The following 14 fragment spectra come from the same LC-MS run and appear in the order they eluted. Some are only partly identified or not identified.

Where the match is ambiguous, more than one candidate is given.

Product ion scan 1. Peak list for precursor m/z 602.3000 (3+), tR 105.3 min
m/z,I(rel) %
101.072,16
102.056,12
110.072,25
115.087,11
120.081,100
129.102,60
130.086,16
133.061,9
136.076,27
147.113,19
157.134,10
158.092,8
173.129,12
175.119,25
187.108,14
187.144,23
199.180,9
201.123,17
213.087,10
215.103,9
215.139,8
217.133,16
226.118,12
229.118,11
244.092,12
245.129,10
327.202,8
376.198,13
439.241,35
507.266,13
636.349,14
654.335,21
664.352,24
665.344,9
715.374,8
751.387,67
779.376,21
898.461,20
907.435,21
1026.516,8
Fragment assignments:
y1 +R 175.119
y4 +QFG 507.266
y5 +F 654.335
y6 +P 751.387
y6++ 376.198
y7 +F 898.461
y8 +Q 1026.516
b5 439.241
b7 +PQ 664.352
b8 +N[Deamidated] 779.376
b9 +Q 907.435
y1-NH3 158.092
internal FP-CO 217.133
internal PQ 226.118
internal QN[Deamidated] 244.092
internal FP 245.129
imm(Q) 101.072
imm(F) 120.081
Best match: RPAGGPQN[Deamidated]QFPFQFGR
ID confidence: 85%
Other candidates: RPAGGPQ[Deamidated]NQFPFQFGR 15%
The site of the modification is ambiguous.
Bonds covered: 8 of 15
Source protein: AT-rich interactive domain-containing protein 1A (ARID1A, O14497)
Location: 1446-1461
Taxon: Homo sapiens
Order taken from the database: R1-G5, P6-Q7, Q13-G15

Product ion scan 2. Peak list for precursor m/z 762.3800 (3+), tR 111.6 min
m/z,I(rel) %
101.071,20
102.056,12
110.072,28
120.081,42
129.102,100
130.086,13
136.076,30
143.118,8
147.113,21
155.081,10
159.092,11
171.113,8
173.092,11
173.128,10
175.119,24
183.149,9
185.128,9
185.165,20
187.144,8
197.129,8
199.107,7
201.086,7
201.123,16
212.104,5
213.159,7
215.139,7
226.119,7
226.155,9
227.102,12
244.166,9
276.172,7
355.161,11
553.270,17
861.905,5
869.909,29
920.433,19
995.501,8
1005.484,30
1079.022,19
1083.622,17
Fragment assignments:
y1 +R 175.119
y4 +SYQ 553.270
y14++ 869.909
y15++ +T 920.433
y17++ +GL 1005.484
y18++ +F 1079.022
b2 +KF 276.172
internal PEQ 355.161
imm(Q) 101.071
imm(E) 102.056
imm(F) 120.081
imm(Y) 136.076
Best match: KFGLTPEQFGENLRDSYQR
ID confidence: 90%
Bonds covered: 6 of 18
Source protein: Transcription elongation factor SPT6 (SUPT6H, Q7KZ85)
Location: 538-556
Taxon: Homo sapiens
Order taken from the database: G3-L4, P6-D15, S16-Q18

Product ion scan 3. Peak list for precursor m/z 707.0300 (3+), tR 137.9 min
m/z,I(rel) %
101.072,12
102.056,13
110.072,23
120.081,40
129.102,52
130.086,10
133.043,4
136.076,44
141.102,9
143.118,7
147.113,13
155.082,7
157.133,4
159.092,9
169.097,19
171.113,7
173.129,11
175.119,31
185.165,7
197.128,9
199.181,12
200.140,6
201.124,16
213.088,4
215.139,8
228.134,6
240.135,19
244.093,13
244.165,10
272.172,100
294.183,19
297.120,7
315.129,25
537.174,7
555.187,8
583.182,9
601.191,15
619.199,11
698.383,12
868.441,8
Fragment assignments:
y1 +R 175.119
y2 +P 272.172
y6 698.383
b2 +QD 244.093
b3 +A 315.129
b3-H2O 297.120
a1 101.072
internal PAA 240.135
internal VPP 294.183
Best match: QDAVPPVPAALQSM[Oxidation]PTLDPR
ID confidence: 90%
Bonds covered: 5 of 19
Source protein: Zinc finger CCCH domain-containing protein 4 (ZC3H4, Q9UPT8)
Location: 992-1011
Taxon: Homo sapiens
Order taken from the database: Q1-D2, V4-M14, P15-D18

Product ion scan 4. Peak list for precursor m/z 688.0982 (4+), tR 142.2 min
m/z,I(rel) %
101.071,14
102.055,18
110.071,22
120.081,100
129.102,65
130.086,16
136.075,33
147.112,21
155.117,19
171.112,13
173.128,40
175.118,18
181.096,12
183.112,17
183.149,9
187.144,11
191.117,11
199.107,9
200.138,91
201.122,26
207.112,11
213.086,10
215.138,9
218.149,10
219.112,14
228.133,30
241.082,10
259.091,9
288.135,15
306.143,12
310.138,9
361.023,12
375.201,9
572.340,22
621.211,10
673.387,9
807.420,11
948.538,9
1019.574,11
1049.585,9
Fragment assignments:
y1 +K 147.112
y2 +A 218.149
y5 +PEK 572.340
y6 +T 673.387
y8 +FK 948.538
y9 +T 1049.585
y14++ 807.420
b2 +NL 228.133
b3 +F 375.201
y1-H2O 129.102
y1-NH3 130.086
y2-NH3 201.122
a2 200.138
internal PT-CO 171.112
internal PT-H2O 181.096
internal FA-CO 191.117
internal PT 199.107
internal FA 219.112
internal EE-H2O 241.082
internal EE 259.091
internal FAS-H2O 288.135
internal FAS 306.143
imm(E) 102.055
imm(F) 120.081
imm(Y) 136.075
Best match: NLFASFPTEESSINYTFKTPEKAK
ID confidence: 90%
Bonds covered: 9 of 23
Source protein: E3 SUMO-protein ligase RanBP2 (RANBP2, P49792)
Location: 2595-2618
Taxon: Homo sapiens
Order taken from the database: N1-L2, A4-E10, S11-Y15, F17-K18, P20-K22

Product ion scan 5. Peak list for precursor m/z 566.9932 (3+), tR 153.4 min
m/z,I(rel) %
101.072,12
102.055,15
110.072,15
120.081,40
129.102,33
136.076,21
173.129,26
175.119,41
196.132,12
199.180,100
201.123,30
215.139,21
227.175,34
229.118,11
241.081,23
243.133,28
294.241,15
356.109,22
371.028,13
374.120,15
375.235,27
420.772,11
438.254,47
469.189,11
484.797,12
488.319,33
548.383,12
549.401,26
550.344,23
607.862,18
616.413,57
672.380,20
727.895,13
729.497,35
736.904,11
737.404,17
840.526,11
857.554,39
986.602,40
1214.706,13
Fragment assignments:
y1 +R 175.119
y3 +SL 375.235
y4 +L 488.319
y5 +K 616.413
y6 +I 729.497
y7 +Q 857.554
y8 +E 986.602
y9++ +L 550.344
y10 +D 1214.706
y10++ 607.862
y11++ +E 672.380
y12++ +E 736.904
b2 +IL 227.175
y7-NH3 840.526
y7-NH3++ 420.772
y8-H2O++ 484.797
y12-H2O++ 727.895
a2 199.180
internal LS-CO 173.129
internal LS 201.123
internal LE-CO 215.139
internal DL 229.118
internal LE 243.133
internal EED-H2O 356.109
internal EED 374.120
imm(Q) 101.072
imm(E) 102.055
y12++ iso1 737.404
Best match: ILEEDLEQIKLSLR
ID confidence: 99%
Bonds covered: 11 of 13
Source protein: Centrosome-associated protein CEP250 (CEP250, Q9BV73)
Location: 1680-1693
Taxon: Homo sapiens
Order taken from the database: S12-L13

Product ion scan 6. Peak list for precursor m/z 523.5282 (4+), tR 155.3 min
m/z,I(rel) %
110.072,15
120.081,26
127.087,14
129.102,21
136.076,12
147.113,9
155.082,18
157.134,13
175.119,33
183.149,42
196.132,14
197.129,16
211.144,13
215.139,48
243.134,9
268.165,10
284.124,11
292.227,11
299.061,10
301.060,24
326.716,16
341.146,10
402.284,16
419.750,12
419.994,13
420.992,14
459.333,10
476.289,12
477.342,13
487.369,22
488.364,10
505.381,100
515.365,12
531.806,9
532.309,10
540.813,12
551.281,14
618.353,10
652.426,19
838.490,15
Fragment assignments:
y1 +R 175.119
y3 +VK 402.284
y4 +L 515.365
y5 +H 652.426
y5++ 326.716
y7 +AD 838.490
y7++ 419.750
y8++ +L 476.289
y9++ +E 540.813
b2 +EL 243.134
y9-H2O++ 531.806
a2 215.139
internal PLG 268.165
internal PAD 284.124
internal GPAD 341.146
internal PLGPAD 551.281
imm(H) 110.072
y9-H2O++ iso1 532.309
Best match: ELPLGPADAM[Oxidation]ELADHLVKR
ID confidence: 90%
Bonds covered: 8 of 18
Source protein: Integrator complex subunit 1 (INTS1, Q8N201)
Location: 664-682
Taxon: Homo sapiens
Order taken from the database: E1-L2, P3-M10, A13-D14, V17-K18

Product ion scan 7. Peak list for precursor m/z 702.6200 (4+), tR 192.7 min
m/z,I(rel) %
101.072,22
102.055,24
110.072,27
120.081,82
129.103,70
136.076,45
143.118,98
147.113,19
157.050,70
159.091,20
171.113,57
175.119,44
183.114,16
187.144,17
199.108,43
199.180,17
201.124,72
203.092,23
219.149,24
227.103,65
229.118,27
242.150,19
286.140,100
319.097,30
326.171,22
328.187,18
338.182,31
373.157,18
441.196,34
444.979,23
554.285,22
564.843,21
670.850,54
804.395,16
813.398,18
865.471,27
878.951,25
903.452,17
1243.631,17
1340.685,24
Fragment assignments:
y1 +R 175.119
y5++ 338.182
y6 +E 804.395
y7 +V 903.452
y10 +PKD 1243.631
y11 +P 1340.685
y11++ 670.850
b2 +GL 171.113
b3 +D 286.140
y14-NH3++ 813.398
a2 143.118
internal DIP 326.171
internal VDL 328.187
internal PEVD 441.196
internal PEVDL 554.285
imm(Q) 101.072
imm(E) 102.055
imm(H) 110.072
imm(Y) 136.076
Best match: GLDIPEVDLVIQSSPPKDVESYIHR picked at isotope +1
ID confidence: 50%
Other candidates: GLDIPEVDLVIQ[Deamidated]SSPPKDVESYIHR 35%
Either deamidation, or the instrument picked a heavier isotope.
Source protein: Nucleolar RNA helicase 2 (DDX21, Q9NR30)
Location: 500-524
Taxon: Homo sapiens

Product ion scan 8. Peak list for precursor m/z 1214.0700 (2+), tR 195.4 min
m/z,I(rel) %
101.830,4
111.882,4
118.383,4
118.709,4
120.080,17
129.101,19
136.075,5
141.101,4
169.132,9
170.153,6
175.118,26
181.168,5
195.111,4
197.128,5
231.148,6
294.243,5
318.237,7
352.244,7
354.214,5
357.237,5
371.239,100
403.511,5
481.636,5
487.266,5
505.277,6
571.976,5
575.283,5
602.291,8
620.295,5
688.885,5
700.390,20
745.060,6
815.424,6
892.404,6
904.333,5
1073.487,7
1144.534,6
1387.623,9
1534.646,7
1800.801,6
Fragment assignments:
y1 +R 175.118
y3 +PV 371.239
y6 +LTD 700.390
y7 +D 815.424
y9 +EE 1073.487
y10 +A 1144.534
y12 +EN 1387.623
b5 505.277
y3-NH3 354.214
b5-H2O 487.266
b6-NH3 602.291
internal PV-CO 169.132
internal PV 197.128
imm(F) 120.080
Best match: KASAFNSWFENAEEDLTDPVR picked at isotope +1
ID confidence: 90%
Bonds covered: 8 of 20
Source protein: Spectrin alpha chain, non-erythrocytic 1 (SPTAN1, Q13813)
Location: 2099-2119
Taxon: Homo sapiens
Order taken from the database: K1-F5, N6-F9, E10-N11, L16-D18, P19-V20

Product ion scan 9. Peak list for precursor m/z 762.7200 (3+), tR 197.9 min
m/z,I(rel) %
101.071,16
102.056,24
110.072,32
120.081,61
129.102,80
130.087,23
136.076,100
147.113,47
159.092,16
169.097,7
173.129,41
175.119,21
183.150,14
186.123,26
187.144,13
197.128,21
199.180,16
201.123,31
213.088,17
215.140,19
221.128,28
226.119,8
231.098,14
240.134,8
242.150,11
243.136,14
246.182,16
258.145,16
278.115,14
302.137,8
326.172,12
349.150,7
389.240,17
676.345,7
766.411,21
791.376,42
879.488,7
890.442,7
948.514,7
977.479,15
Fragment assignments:
y1 +K 147.113
y2 +V 246.182
y6 676.345
y7 +D 791.376
y8 +V 890.442
y9 +S 977.479
b6 766.411
b7 +L 879.488
y1-H2O 129.102
y1-NH3 130.087
b8-H2O 948.514
a2 221.128
imm(E) 102.056
imm(F) 120.081
Best match: TFKEFLLSLDDSVDETEAVK
ID confidence: 90%
Bonds covered: 8 of 19
Source protein: Serrate RNA effector molecule homolog (SRRT, Q9BXP5)
Location: 151-170
Taxon: Homo sapiens
Order taken from the database: T1-L6, S8-D11, E15-A18

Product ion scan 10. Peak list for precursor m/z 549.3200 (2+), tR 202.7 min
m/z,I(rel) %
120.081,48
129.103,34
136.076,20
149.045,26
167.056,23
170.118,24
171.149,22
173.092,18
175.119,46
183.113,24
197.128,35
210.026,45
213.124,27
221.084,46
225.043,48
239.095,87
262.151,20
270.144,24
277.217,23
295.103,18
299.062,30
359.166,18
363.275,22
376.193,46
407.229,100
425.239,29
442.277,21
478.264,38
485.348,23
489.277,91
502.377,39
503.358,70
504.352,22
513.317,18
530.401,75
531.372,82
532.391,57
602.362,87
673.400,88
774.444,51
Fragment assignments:
y1 +R 175.119
y2 +S 262.151
y3 +N 376.193
y4 +L 489.277
y5 +L 602.362
y6 +A 673.400
y7 +T 774.444
b4 425.239
y3-NH3 359.166
b4-H2O 407.229
b5-H2O 478.264
a2 183.113
Best match: [Gln->pyro-Glu]-QVLTALLNSR
ID confidence: 99%
Bonds covered: 7 of 9
Source protein: Histone-lysine N-methyltransferase 2A (KMT2A, Q03164)
Location: 1646-1655
Taxon: Homo sapiens
Order taken from the database: Q1-L3

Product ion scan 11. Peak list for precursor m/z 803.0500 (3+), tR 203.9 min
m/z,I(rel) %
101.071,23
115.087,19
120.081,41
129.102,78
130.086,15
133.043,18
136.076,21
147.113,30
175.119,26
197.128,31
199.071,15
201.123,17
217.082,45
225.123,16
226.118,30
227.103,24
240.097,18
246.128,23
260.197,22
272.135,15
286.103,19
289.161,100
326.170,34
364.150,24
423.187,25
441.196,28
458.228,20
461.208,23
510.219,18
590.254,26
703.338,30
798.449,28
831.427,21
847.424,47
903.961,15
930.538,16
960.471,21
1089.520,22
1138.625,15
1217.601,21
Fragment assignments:
y1 +R 175.119
y2 +N 289.161
y4 +GD 461.208
y5 +E 590.254
y6 +L 703.338
y7 +K 831.427
y8 +E 960.471
y9 +E 1089.520
y10 +K 1217.601
y14++ 847.424
y15++ +I 903.961
b2 +[Gln->pyro-Glu]-QL 225.123
b3 +T 326.170
b4 +D 441.196
y2-NH3 272.135
b4-H2O 423.187
a2 197.128
internal TD-H2O 199.071
internal IS 201.123
internal TD 217.082
internal SEF 364.150
imm(Q) 101.071
imm(F) 120.081
imm(C(cam)) 133.043
Best match: [Gln->pyro-Glu]-QLTDC[Carbamidomethyl]ISEFLKEEKLEGDNR
ID confidence: 99%
Bonds covered: 14 of 19
Source protein: Ubiquitin carboxyl-terminal hydrolase 48 (USP48, Q86UV5)
Location: 248-267
Taxon: Homo sapiens
Order taken from the database: Q1-L2, S7-L10, G17-D18

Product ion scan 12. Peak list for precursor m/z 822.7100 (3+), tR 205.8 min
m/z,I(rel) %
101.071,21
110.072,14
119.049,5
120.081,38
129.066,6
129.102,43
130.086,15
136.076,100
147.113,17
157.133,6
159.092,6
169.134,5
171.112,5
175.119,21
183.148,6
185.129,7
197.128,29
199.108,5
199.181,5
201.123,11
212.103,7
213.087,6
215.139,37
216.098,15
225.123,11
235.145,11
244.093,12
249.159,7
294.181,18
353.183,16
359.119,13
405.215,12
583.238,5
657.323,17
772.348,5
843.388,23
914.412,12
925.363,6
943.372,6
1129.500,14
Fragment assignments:
y1 +K 147.113
y2 +F 294.181
y5 +SFE 657.323
y6 +D 772.348
y7 +A 843.388
y8 +A 914.412
y10 +NT 1129.500
y1-H2O 129.102
y1-NH3 130.086
y3-H2O 405.215
b2-H2O 225.123
b3-H2O 353.183
b5-H2O 583.238
b8-H2O 943.372
a2 215.139
internal NT 216.098
internal QD 244.093
internal QDD 359.119
imm(Q) 101.071
imm(F) 120.081
imm(Y) 136.076
Best match: EIQDDMQTLYVNTAADSFEFK picked at isotope +1
ID confidence: 90%
Bonds covered: 7 of 20
Source protein: Structural maintenance of chromosomes flexible hinge domain-containing protein 1 (SMCHD1, A6NHR9)
Location: 394-414
Taxon: Homo sapiens
Order taken from the database: E1-V11, N12-T13, S17-E19

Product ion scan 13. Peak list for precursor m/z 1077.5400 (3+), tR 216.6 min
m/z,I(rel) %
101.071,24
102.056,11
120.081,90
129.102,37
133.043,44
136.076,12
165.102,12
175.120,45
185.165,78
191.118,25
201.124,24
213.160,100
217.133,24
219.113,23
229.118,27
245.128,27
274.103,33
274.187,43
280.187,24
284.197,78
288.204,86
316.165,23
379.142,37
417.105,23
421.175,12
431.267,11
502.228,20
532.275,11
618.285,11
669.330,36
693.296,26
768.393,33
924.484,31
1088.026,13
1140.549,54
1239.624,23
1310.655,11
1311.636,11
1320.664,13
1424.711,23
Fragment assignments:
y1 +R 175.120
y2 +L 288.204
y4 +ED 532.275
y5 +H 669.330
y6 +V 768.393
y8 +GV 924.484
y10 +SE 1140.549
y11 +V 1239.624
y12 +A 1310.655
y13 +N 1424.711
b2 +LV 213.160
b3 +A 284.197
b4 +F 431.267
y25-NH3++ 1311.636
a2 185.165
internal AF-CO 191.118
internal DL-CO 201.124
internal PF-CO 217.133
internal AF 219.113
internal DL 229.118
internal PF 245.128
internal SEG 274.103
internal PFA 316.165
internal AFC[Carbamidomethyl] 379.142
internal PFASSQ 618.285
imm(Q) 101.071
imm(E) 102.056
imm(F) 120.081
imm(C(cam)) 133.043
Best match: LVAFC[Carbamidomethyl]PFASSQVALENANAVSEGVVHEDLR picked at isotope +1
ID confidence: 85%
Bonds covered: 13 of 29
Source protein: Nucleolar protein 56 (NOP56, O00567)
Location: 48-77
Taxon: Homo sapiens
Order taken from the database: L1-V2, C5-A17, S21-E22, G23-V24, E27-D28

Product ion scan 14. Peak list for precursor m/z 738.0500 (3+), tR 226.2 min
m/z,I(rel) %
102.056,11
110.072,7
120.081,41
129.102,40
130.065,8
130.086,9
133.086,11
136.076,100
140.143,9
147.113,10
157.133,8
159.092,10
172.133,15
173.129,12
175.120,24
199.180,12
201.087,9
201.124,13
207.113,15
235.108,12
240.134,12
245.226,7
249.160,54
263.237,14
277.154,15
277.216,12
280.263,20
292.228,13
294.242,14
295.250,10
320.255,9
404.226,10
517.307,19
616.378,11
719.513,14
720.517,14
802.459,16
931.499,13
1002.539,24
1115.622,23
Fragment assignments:
y1 +R 175.120
y3 +TQ 404.226
y4 +L 517.307
y5 +V 616.378
y6 +W 802.459
y7 +E 931.499
y8 +A 1002.539
y9 +L 1115.622
b2 +YL 277.154
a2 249.160
internal LS-CO 173.129
internal EA 201.087
internal LS 201.124
internal SF-CO 207.113
internal SF 235.108
imm(E) 102.056
imm(F) 120.081
imm(Y) 136.076
imm(W) 159.092
Best match: YLSFEAEEKLAEWVLTQR
ID confidence: 99%
Bonds covered: 9 of 17
Source protein: Pogo transposable element with ZNF domain (POGZ, Q7Z3K3)
Location: 1022-1039
Taxon: Homo sapiens
Order taken from the database: Y1-L2, S3-K9, T16-Q17

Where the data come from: Species sampled: Homo sapiens. Recorded for this sample: material: peripheral blood mononuclear cells; treatment: inflammatory stimulation plus dexamethasone; extract: nuclear proteins; method: Q Exactive LC-MS/MS. For digestion, trypsin was used. Dissociation method: HCD.